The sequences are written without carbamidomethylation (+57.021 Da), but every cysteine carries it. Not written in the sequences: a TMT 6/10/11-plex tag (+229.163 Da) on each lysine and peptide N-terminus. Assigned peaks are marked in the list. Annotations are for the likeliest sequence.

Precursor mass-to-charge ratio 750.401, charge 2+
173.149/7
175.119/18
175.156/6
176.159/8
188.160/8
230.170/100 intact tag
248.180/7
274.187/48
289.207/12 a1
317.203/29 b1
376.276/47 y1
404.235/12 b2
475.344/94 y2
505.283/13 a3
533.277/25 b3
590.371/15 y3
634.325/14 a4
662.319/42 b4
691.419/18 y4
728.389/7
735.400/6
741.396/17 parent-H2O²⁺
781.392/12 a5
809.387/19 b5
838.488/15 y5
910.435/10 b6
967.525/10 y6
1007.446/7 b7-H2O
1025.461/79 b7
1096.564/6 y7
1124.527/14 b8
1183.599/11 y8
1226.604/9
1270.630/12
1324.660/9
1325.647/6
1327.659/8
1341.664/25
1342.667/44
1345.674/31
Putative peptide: SSEEFTDVK (confidence 99%)
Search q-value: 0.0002
Neutral mass: 1498.787 Da
Residues whose order the peaks leave open: none

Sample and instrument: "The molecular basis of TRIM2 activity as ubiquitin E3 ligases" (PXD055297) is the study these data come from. Species listed for the study: Homo sapiens and Mus musculus. Conditions of this sample: method: TMT isobaric labelling, high pH reversed-phase fractionation, nanoLC-MS/MS DDA; fraction: fraction 7. The peptides come from proteins digested with trypsin. How were the ions fragmented? By HCD.